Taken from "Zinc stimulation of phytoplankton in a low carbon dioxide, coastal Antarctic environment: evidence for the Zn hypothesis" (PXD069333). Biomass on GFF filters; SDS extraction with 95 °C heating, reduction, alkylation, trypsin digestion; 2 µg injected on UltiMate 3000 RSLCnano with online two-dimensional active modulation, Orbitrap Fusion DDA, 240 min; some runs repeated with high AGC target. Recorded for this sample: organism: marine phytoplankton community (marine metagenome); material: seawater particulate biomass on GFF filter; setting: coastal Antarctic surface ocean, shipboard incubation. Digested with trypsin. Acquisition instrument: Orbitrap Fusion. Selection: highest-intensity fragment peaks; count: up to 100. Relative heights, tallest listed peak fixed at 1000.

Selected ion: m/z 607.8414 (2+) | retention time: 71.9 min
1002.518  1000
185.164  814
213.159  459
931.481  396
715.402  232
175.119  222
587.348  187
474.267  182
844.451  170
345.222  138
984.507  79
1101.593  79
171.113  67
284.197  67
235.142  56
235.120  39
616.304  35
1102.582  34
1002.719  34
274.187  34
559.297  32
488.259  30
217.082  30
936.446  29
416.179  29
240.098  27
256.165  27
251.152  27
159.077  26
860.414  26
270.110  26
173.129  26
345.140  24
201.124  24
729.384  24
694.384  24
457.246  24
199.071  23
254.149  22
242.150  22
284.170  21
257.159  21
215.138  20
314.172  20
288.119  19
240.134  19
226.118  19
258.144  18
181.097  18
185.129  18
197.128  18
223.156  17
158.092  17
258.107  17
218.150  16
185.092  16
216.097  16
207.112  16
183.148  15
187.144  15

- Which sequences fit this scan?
  LVASEQIEAVR (firm)

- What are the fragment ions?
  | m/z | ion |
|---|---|
| 175.119 | y1 +R |
| 274.187 | y2 +V |
| 345.222 | y3 +A |
| 474.267 | y4 +E |
| 587.348 | y5 +I |
| 715.402 | y6 +Q |
| 844.451 | y7 +E |
| 931.481 | y8 +S |
| 1002.518 | y9 +A |
| 1101.593 | y10 +V |
| 213.159 | b2 +LV |
| 284.197 | b3 +A |
| 158.092 | y1-NH3 |
| 257.159 | y2-NH3 |
| 457.246 | y4-NH3 |
| 984.507 | y9-H2O |
| 185.164 | a2 |
| 159.077 | int AS |
| 171.113 | int VA |
| 199.071 | int SE-H2O |
| 217.082 | int SE |
| 240.098 | int EQ-H2O |
| 240.134 | int VAS-H2O |
| 242.150 | int QI |
| 258.107 | int EQ |
| 258.144 | int VAS |
| 270.110 | int ASE-H2O |
| 288.119 | int ASE |
| 314.172 | int IEA |
| 345.140 | int SEQ |
| 416.179 | int ASEQ |

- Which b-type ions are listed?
  b2 and b3.

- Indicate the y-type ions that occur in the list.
  y1, y2, y3, y4, y5, y6, y7, y8, y9 and y10.

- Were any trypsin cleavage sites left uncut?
  No missed sites.